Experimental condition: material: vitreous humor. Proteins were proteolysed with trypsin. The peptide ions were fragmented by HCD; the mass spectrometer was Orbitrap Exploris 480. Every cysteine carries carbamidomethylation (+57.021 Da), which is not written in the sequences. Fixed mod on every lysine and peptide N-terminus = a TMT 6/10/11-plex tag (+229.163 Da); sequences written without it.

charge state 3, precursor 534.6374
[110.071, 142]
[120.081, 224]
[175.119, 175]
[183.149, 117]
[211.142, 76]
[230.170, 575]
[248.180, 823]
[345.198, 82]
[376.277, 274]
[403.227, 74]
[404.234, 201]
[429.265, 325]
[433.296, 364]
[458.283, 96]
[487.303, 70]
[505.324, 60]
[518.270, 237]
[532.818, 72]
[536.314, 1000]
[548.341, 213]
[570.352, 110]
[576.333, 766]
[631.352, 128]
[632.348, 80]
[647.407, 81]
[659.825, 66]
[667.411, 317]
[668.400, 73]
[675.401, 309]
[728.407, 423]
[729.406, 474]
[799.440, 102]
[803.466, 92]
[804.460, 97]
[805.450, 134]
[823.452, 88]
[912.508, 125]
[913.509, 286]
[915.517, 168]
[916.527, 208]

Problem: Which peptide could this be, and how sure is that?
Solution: AAGFVQAPLSQQR
Conf.: 0.99

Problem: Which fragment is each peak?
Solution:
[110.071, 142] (unknown)
[120.081, 224] (Imm-F)
[175.119, 175] (y(1))
[183.149, 117] (unknown)
[211.142, 76] (unknown)
[230.170, 575] (intact tag)
[248.180, 823] (unknown)
[345.198, 82] (unknown)
[376.277, 274] (unknown)
[403.227, 74] (unknown)
[404.234, 201] (unknown)
[429.265, 325] (b(3))
[433.296, 364] (unknown)
[458.283, 96] (unknown)
[487.303, 70] (unknown)
[505.324, 60] (unknown)
[518.270, 237] (y(4))
[532.818, 72] (unknown)
[536.314, 1000] (unknown)
[548.341, 213] (a(4))
[570.352, 110] (unknown)
[576.333, 766] (b(4))
[631.352, 128] (y(5))
[632.348, 80] (unknown)
[647.407, 81] (a(5))
[659.825, 66] (unknown)
[667.411, 317] (unknown)
[668.400, 73] (unknown)
[675.401, 309] (b(5))
[728.407, 423] (y(6))
[729.406, 474] (unknown)
[799.440, 102] (y(7))
[803.466, 92] (b(6))
[804.460, 97] (unknown)
[805.450, 134] (unknown)
[823.452, 88] (unknown)
[912.508, 125] (unknown)
[913.509, 286] (unknown)
[915.517, 168] (unknown)
[916.527, 208] (unknown)

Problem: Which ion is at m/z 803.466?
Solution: The identity of the m/z 803.466 peak is b(6): the first 6 residues (AAGFVQ), charge 1+.